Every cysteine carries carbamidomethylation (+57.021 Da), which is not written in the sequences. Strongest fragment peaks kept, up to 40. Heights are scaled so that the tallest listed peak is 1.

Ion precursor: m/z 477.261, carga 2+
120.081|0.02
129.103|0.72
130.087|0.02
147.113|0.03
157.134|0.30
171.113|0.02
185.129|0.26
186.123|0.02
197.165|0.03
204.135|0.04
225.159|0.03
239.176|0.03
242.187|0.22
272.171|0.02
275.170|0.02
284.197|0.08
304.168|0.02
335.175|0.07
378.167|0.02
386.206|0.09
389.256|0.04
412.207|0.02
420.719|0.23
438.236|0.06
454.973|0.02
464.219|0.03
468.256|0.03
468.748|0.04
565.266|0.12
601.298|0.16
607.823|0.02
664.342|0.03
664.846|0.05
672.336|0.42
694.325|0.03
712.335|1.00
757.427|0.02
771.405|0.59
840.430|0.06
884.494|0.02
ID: LKFTEMGK
Probability correct: 99%
Modifications: none | Formula: C43H72N10O12S | Precursor neutral mass: 952.507 Da | Order not fixed by the main ion series: none
Explained peaks: y1+ +K (147.113), y2+ +G (204.135), y3+ +M (335.175), y4+ +E (464.219), y5+ +T (565.266), y6+ +F (712.335), y7+ +K (840.430), y7++ (420.719), b2+ +LK (242.187), b3+ +F (389.256), y1-H2O+ (129.103), y1-NH3+ (130.087), y2-H2O+ (186.123), y6-H2O+ (694.325), y7-NH3++ (412.207), b2-NH3+ (225.159), precursor-H2O++ (468.256), precursor-NH3++ (468.748), int FTE (378.167), Imm-F (120.081)

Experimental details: The sample derives from Homo sapiens. Peptides were generated by digestion with trypsin. These are HCD spectra.